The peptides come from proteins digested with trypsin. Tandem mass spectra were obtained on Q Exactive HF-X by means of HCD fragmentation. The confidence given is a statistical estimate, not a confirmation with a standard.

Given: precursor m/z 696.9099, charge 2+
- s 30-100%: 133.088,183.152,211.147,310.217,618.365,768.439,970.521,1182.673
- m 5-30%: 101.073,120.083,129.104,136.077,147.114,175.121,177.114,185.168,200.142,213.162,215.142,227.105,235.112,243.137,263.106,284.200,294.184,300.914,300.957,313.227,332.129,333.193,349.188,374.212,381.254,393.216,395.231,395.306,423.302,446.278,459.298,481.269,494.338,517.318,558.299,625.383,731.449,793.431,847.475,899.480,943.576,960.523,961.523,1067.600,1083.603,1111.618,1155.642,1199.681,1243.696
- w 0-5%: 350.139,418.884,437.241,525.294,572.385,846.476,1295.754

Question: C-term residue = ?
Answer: K (lysine).

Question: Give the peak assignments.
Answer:
* 147.114 = y1
* 294.184 = y2
* 395.231 = y3
* 558.299 = y4
* 768.439 = y6
* 899.480 = y7
* 970.521 = y8
* 1083.603 = y9
* 1182.673 = y10
* 1295.754 = y11
* 211.147 = b2
* 310.217 = b3
* 423.302 = b4
* 494.338 = b5
* 625.383 = b6
* 129.104 = y1-H2O
* 183.152 = a2
* 395.306 = a4
* 185.168 = int IV-CO
* 213.162 = int IV
* 284.200 = int VLA
* 374.212 = int PIY
* 120.083 = F immonium
* 136.077 = Y immonium

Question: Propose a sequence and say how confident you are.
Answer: PIVLAMPIYTFK, 99%

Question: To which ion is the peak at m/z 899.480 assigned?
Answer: The peak at m/z 899.480 is assigned to y7, which represents the last 7 residues (MPIYTFK), charge 1+.

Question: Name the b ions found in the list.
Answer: b2, b3, b4, b5 and b6.